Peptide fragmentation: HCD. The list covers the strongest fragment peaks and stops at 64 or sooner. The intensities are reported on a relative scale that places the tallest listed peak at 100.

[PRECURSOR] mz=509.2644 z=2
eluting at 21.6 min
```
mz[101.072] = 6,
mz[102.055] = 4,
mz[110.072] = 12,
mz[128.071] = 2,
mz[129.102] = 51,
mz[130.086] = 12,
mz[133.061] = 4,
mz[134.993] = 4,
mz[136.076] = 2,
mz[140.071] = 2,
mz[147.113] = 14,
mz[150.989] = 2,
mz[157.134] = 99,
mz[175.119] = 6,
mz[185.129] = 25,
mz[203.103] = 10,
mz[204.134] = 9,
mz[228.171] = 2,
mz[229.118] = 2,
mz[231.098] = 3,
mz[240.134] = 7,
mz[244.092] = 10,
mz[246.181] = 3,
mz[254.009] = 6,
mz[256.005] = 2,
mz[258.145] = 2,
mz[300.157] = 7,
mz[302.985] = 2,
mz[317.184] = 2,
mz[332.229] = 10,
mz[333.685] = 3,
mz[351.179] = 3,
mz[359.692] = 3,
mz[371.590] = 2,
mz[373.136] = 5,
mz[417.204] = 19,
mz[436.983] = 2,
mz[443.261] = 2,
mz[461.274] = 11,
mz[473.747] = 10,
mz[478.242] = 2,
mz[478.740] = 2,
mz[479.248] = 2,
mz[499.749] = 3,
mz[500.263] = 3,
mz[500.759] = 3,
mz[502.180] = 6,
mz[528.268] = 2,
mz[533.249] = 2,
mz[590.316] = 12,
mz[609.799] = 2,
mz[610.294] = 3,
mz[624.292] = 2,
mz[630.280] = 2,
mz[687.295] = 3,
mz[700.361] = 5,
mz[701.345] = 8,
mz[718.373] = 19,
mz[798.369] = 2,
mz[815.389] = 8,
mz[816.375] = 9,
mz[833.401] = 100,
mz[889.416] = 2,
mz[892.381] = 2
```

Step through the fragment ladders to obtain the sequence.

The precursor sits at m/z 509.2644 with charge 2+, so the neutral mass is 1016.514 Da.

y series, read from the C-terminus, starting from water plus a proton (19.018):
y1 147.113: +128.095 = K
y2 204.134: +57.021 = G
y3 332.229: +128.095 = K
y4 461.274: +129.045 = E
y5 590.316: +129.042 = E
y6 718.373: +128.057 = Q
y7 833.401: +115.028 = D
Taking the last y ion from MH+ leaves 184.12 = a gap, perhaps A + L/I

Series: b; read from: N-terminus; start: a proton (1.007):
b2 185.129: +184.122 = a gap, perhaps A + L/I
b3 300.157: +115.028 = D

From these steps alone: [184.122 Da]DQEEKGK.

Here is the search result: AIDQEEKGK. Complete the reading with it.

184.122 Da is AI, whose residues add up to 184.121.
Calculated mass 1016.514 Da; observed 1016.514 Da.

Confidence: 99%
Fragment ions:
m/z 101.07: Imm-Q
m/z 102.06: Imm-E
m/z 129.10: y1-H2O
m/z 130.09: y1-NH3
m/z 147.11: y1
m/z 157.13: a2
m/z 185.13: b2
m/z 204.13: y2
m/z 229.12: ID internal
m/z 240.13: EK-H2O internal
m/z 244.09: DQ internal
m/z 258.15: EK internal
m/z 300.16: b3
m/z 332.23: y3
m/z 351.18: y6-NH3++
m/z 359.69: y6++
m/z 373.14: DQE internal
m/z 417.20: y7++
m/z 443.26: y4-H2O
m/z 461.27: y4
m/z 473.75: y8++
m/z 500.26: prec-H2O++
m/z 502.18: DQEE internal
m/z 590.32: y5
m/z 700.36: y6-H2O
m/z 701.35: y6-NH3
m/z 718.37: y6
m/z 815.39: y7-H2O
m/z 816.38: y7-NH3
m/z 833.40: y7